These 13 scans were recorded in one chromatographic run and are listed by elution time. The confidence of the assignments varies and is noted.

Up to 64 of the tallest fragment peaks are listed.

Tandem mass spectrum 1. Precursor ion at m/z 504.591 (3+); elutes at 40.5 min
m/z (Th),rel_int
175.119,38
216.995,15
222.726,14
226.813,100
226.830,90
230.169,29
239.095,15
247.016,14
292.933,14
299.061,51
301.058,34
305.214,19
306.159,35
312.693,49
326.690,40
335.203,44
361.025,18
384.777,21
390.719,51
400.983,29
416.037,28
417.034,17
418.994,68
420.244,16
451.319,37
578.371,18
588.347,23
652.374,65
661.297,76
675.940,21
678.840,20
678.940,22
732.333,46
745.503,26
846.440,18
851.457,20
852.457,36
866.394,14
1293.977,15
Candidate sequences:
1. [TMTpro]-LD[Dehydrated]HQAPEEMR | very likely
Explained peaks:
y1	175.119
whole tag	305.214
y2	306.159
b3^2	326.690
b4^2	390.719
b3	652.374
y5	661.297
y6	732.333

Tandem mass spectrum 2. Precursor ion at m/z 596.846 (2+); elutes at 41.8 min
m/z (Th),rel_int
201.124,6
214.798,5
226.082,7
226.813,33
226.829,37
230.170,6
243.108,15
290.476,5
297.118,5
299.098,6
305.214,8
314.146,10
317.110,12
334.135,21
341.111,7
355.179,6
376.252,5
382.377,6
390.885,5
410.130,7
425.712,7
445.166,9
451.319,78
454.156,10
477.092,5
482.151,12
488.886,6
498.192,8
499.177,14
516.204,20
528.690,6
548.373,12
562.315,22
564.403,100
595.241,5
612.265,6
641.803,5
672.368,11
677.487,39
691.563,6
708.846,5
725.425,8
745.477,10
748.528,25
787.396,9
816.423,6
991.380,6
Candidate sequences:
1. SDNQAIIK[TMTpro] | near certain
Explained peaks:
internal NQ	243.108
b3-18	299.098
whole tag	305.214
internal NQA	314.146
b3	317.110
b4	445.166
y1	451.319
b5-18	498.192
b5-17	499.177
b5	516.204
y2	564.403
b6-17	612.265
y3	677.487
y4	748.528

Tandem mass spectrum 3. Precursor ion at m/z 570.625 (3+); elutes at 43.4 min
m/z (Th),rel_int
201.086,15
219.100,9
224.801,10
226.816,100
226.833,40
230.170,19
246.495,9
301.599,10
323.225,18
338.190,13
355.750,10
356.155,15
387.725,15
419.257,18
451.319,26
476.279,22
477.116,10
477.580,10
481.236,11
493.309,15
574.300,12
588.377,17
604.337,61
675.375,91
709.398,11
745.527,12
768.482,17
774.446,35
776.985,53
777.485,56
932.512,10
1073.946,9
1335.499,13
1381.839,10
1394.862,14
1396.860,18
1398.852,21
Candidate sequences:
1. [TMTpro]-NGQAVGTNTIGSSEA | near certain
Explained peaks:
y2-18	201.086
y2	219.100
b1	419.257
b2	476.279
b3	604.337
b4	675.375
b5	774.446
b7	932.512

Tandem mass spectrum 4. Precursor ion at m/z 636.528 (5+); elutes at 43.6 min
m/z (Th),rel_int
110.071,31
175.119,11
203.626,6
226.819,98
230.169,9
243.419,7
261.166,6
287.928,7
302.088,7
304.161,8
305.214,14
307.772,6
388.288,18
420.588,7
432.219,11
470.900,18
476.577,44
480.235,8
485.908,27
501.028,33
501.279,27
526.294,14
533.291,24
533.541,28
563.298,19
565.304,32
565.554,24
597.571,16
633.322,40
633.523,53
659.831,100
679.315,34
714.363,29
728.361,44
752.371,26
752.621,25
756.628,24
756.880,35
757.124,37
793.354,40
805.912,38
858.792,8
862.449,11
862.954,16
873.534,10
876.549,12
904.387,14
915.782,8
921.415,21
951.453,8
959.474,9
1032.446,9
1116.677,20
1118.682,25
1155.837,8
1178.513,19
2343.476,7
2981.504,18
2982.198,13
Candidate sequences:
1. [TMTpro]-EELERENNHLK[TMTpro]EQQNGW[Trp->Kynurenin]QER | very likely
Explained peaks:
imm. H	110.071
y1	175.119
y2	304.161
whole tag	305.214
y3	432.219
b9^3	485.908
b2	563.298
b8^2	659.831
y5	679.315
b9^2	728.361
y6	793.354
y10^2	805.912
y11^2	862.449
y11^2 M+1	862.954
y7-17	904.387
y19^3	915.782
y7	921.415
y8-17	1032.446
y9	1178.513

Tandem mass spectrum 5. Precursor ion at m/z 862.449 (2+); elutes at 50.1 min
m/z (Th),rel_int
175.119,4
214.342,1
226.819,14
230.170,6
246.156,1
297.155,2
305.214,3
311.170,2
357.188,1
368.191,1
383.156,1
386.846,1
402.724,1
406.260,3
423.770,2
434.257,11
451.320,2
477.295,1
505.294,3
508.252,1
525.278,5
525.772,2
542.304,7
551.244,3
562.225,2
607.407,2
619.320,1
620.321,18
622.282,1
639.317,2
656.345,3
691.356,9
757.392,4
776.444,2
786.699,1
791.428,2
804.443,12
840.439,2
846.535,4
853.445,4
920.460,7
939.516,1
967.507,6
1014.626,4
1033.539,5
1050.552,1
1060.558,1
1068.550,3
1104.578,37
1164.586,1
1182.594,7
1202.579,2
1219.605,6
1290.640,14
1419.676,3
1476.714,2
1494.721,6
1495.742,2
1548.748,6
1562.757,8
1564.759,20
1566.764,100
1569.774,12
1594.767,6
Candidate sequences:
1. [TMTpro]-EADALYTNPAQAR | near certain
Explained peaks:
y1	175.119
y2	246.156
internal PAQ	297.155
whole tag	305.214
y3-17	357.188
internal PAQA	368.191
a1	406.260
b1	434.257
a2	477.295
b2	505.294
y5-17	525.278
y5	542.304
b3	620.321
y6-17	639.317
y6	656.345
b4	691.356
y7	757.392
a5	776.444
b5	804.443
prec-18^2	853.445
y8	920.460
b6	967.507
y9	1033.539
b7	1068.550
y10	1104.578
b8-18	1164.586
b8	1182.594
y11-17	1202.579
y11	1219.605
y12	1290.640

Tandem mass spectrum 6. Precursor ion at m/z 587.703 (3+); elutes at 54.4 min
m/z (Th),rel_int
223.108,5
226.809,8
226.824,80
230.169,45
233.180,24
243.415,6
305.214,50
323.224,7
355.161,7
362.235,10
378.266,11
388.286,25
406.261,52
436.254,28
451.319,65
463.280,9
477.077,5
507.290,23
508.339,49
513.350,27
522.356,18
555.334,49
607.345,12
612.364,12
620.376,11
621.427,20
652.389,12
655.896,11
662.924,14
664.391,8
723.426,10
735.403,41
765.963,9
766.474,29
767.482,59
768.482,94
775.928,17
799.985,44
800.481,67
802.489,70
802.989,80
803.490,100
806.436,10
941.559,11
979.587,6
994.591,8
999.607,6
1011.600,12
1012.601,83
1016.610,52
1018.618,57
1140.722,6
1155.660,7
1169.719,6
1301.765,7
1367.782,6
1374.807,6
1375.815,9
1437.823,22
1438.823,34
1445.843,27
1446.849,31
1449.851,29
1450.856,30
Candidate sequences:
1. [TMTpro]-MAIDAAK[TMTpro]K[TMTpro] picked at isotope +1 | very likely
Explained peaks:
whole tag	305.214
b1	436.254
y1	451.319
b2	507.290
y4^2	513.350
b3	620.376
y7^2	662.924
b4	735.403
b5	806.436
y5	1140.722

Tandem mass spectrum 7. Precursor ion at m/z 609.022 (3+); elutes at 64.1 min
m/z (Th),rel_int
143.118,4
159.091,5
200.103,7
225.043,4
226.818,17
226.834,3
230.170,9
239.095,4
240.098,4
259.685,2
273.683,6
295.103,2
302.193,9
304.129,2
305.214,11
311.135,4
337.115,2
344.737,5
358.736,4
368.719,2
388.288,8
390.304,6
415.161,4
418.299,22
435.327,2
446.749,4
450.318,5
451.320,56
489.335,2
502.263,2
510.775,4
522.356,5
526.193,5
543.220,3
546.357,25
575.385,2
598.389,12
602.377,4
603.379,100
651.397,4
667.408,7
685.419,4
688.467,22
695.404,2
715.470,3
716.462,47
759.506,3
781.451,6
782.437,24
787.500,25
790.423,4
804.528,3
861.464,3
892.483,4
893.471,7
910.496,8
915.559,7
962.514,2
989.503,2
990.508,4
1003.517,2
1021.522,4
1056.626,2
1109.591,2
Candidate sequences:
1. [TMTpro]-LQGIAQQN[Ammonia-loss]SFK[TMTpro] | toss-up
2. [TMTpro]-LQGIAQQ[Ammonia-loss]NSFK[TMTpro] | long shot
Same sequence; the site is what is uncertain.
Explained peaks for the first candidate:
internal AQ	200.103
whole tag	305.214
a1	390.304
b1	418.299
y5-18^2	446.749
y1	451.320
y6-18^2	510.775
b2	546.357
a3	575.385
y2	598.389
b3	603.379
y3-18	667.408
y3	685.419
a4	688.467
b4	716.462
a5	759.506
y4	782.437
b5	787.500
y5-18	892.483
y5-17	893.471
y5	910.496
b6	915.559
y6-17	1021.522
y7	1109.591

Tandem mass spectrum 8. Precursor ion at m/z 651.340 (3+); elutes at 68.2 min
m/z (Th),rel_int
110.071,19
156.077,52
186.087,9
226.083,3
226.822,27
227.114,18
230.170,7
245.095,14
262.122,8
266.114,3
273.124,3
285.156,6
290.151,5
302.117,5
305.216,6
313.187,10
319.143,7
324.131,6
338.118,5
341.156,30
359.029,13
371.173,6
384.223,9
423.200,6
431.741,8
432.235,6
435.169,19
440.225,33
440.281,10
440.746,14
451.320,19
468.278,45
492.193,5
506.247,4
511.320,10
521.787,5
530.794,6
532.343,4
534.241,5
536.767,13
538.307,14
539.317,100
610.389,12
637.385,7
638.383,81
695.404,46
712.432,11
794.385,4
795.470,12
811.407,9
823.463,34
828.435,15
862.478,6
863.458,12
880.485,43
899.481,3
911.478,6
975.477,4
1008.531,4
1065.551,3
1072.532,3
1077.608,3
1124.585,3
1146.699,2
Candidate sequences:
1. [TMTpro]-YAVGQGPM[Oxidation]W[Trp->Kynurenin]VVVNAH | very likely
Explained peaks:
imm. H	110.071
y1	156.077
internal GQ	186.087
y2	227.114
internal PM[Oxidation]	245.095
internal VGQ	285.156
internal W[Trp->Kynurenin]V	290.151
internal GPM[Oxidation]	302.117
whole tag	305.216
internal VVN	313.187
y3-17	324.131
internal M[Oxidation]W[Trp->Kynurenin]	338.118
y3	341.156
internal VVNA	384.223
y4-17	423.200
internal PM[Oxidation]W[Trp->Kynurenin]	435.169
y4	440.225
a1	440.281
b1	468.278
internal GPM[Oxidation]W[Trp->Kynurenin]	492.193
a2	511.320
internal PM[Oxidation]W[Trp->Kynurenin]V	534.241
y9^2	536.767
b2	539.317
a3	610.389
b3	638.383
b4	695.404
a5	795.470
y7-17	811.407
b5	823.463
y7	828.435
b6-18	862.478
b6-17	863.458
b6	880.485
y8-64	911.478
y8	975.477
y9-64	1008.531
y10-64	1065.551
y9	1072.532

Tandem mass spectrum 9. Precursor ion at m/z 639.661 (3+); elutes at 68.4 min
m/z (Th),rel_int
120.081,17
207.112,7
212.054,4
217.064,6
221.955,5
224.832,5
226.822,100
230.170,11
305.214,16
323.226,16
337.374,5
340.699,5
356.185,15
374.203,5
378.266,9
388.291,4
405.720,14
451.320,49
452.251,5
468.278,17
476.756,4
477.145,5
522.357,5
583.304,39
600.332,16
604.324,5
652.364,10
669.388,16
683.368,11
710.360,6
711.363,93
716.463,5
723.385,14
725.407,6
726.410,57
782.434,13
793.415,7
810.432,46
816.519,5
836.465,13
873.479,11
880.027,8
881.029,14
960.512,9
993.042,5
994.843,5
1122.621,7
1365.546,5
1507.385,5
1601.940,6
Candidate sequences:
1. [TMTpro]-YDQVM[Oxidation]SFGW[Dioxidation]K[TMTpro] | very likely
Explained peaks:
imm. F	120.081
whole tag	305.214
y1	451.320
b1	468.278
b2	583.304
y2-17	652.364
y2	669.388
a3	683.368
b3	711.363
y3	726.410
a4	782.434
b4	810.432
y4	873.479
y5	960.512

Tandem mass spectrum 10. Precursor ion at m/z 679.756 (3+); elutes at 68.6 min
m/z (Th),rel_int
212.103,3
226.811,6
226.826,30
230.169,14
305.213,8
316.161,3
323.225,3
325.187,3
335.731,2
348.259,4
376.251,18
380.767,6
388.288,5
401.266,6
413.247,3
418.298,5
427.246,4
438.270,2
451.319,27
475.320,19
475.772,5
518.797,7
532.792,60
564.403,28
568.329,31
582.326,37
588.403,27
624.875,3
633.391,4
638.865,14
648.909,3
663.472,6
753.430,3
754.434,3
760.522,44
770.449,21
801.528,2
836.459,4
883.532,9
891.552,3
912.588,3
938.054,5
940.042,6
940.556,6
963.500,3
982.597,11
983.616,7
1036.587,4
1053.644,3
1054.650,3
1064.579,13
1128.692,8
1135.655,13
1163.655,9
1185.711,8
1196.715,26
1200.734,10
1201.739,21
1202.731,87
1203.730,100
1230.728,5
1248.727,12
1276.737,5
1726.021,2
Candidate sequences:
1. [TMTpro]-RYSAAPNVIPVIK[TMTpro] picked at isotope +1 | near certain
Explained peaks:
whole tag	305.213
y4^2	380.767
b5^2	427.246
y1	451.319
b6^2	475.772
b7^2	532.792
y2	564.403
b8^2	582.326
b9^2	638.865
y3	663.472
y4	760.522
b5-17	836.459
a7	1036.587
b7	1064.579
a8	1135.655
b8	1163.655
b9	1276.737

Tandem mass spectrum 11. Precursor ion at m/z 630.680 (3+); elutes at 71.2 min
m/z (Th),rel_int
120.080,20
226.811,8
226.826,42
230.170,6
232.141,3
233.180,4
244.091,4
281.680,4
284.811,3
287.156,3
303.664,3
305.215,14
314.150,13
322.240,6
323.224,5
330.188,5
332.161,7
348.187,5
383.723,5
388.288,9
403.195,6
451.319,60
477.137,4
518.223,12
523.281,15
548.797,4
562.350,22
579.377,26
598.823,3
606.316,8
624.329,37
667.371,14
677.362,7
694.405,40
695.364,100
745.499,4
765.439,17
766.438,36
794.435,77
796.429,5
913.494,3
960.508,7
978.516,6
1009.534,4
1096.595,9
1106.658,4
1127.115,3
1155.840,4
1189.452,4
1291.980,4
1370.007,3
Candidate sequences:
1. [TMTpro]-W[Dioxidation]TAVPSFADQK[TMTpro] | very likely
Explained peaks:
imm. F	120.080
internal DQ	244.091
y2-17^2	281.680
whole tag	305.215
internal PSF-18	314.150
internal PSF	332.161
internal PSFA	403.195
y1	451.319
internal PSFAD	518.223
b1	523.281
y7^2	548.797
y2-17	562.350
y2	579.377
b2-18	606.316
b2	624.329
a3	667.371
b3-18	677.362
y3	694.405
b3	695.364
y4	765.439
a4	766.438
b4	794.435
b6-18	960.508
b6	978.516
y7	1096.595

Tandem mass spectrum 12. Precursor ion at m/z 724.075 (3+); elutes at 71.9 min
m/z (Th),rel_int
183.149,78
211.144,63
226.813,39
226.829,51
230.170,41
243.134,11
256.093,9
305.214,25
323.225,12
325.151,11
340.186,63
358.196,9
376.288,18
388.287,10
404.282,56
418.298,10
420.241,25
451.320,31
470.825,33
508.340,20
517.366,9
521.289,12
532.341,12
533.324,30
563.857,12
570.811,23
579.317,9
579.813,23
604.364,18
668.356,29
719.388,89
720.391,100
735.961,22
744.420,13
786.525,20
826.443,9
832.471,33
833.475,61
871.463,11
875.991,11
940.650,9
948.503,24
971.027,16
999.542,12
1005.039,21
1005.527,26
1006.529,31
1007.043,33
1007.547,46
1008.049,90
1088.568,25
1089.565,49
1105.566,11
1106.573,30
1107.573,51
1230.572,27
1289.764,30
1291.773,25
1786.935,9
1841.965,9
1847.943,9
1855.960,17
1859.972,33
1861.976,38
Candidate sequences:
1. [TMTpro]-DTFWW[Trp->Kynurenin]ADK[TMTpro]GK[TMTpro] | long shot
2. [TMTpro]-DTFW[Trp->Kynurenin]WADK[TMTpro]GK[TMTpro] | long shot
Same sequence; the site is what is uncertain.
Explained peaks for the first candidate:
whole tag	305.214
b1	420.241
y1	451.320
y3^2	470.825
y2	508.340
b2	521.289
y5^2	563.857
b3	668.356
y9^2	875.991
y3	940.650
b7	1230.572

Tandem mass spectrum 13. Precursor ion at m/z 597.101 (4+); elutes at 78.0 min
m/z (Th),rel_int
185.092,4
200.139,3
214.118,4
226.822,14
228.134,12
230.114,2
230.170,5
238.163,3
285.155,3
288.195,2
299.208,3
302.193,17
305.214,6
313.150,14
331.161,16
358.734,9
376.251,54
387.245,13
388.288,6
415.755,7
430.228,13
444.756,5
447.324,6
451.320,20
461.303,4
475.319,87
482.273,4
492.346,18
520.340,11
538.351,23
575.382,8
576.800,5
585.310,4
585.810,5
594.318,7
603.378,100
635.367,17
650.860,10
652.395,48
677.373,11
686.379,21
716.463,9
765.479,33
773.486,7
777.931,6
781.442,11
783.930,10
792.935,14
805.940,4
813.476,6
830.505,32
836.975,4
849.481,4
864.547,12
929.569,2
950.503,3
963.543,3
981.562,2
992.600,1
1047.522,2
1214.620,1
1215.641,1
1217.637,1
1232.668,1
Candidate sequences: no reliable match

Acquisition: Digested with trypsin. Instrument for these spectra: Orbitrap Fusion Lumos.